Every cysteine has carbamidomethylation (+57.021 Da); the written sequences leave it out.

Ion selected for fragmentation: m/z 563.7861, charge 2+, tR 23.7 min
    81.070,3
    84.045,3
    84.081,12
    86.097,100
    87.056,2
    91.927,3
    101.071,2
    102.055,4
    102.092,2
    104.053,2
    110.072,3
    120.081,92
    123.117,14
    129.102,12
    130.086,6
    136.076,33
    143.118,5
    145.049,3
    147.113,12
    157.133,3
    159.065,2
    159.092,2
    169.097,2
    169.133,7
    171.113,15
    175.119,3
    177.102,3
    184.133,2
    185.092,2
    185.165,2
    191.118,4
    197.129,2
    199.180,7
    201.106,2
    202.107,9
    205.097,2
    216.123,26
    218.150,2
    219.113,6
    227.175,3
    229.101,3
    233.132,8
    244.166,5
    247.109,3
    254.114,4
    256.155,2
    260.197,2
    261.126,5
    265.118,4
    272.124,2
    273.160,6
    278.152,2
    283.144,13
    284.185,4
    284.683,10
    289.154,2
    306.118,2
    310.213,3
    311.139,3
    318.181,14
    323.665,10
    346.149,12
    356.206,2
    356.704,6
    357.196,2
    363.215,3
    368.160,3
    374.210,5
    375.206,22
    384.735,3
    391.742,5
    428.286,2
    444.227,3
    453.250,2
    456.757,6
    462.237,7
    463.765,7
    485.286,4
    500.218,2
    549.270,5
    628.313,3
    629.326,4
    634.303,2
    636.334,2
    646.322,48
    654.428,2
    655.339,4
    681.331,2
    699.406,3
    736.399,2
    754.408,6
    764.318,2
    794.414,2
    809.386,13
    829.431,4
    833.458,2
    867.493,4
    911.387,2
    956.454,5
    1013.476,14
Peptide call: IGFYPSSPMK 0.99
Modified residues: none
Chemical formula: C53H79N11O14S
Calculated monoisotopic mass: 1125.5529 Da
Intensity explained: 64%
Backbone bonds with an ion: 9 of 9
Ions assigned:
* 86.10 = L/I immonium
* 120.08 = F immonium
* 646.32 = y6+
* 136.08 = Y immonium
* 375.21 = y3+
* 171.11 = b2+
* 318.18 = b3+
* 1013.48 = y9+
* 283.14 = int(FY-CO)
* 809.39 = y7+
* 147.11 = y1+
* 129.10 = y1-H2O+
* 84.08 = K-NH3 immonium
* 323.67 = y6++
* 462.24 = y4+
* 130.09 = y1-NH3+
* 261.13 = y2-NH3+
* 143.12 = a2+
* 549.27 = y5+
* 956.45 = y8+
* 254.11 = int(PSS-H2O)
* 229.10 = int(PM)
* 311.14 = int(FY)
* 177.10 = int(GF-CO)
* 368.16 = int(GFY)
* 628.31 = y6-H2O+
* 444.23 = y4-H2O+
* 278.15 = y2+
* 104.05 = M immonium
* 201.11 = int(PM-CO)
* 205.10 = int(GF)
* 272.12 = int(PSS)
* 185.09 = int(PS)
* 500.22 = int(PSSPM)
* 357.20 = y3-H2O+

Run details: Experimental condition: organism: SEM1b microbial consortium (Ruminiclostridium thermocellum, Coprothermobacter proteolyticus, Methanothermobacter thermautotrophicus and others); material: cells from culture; medium: spruce cellulose medium; time: 13 h. Proteolysis was carried out with trypsin. Data were collected with HCD fragmentation on Q Exactive.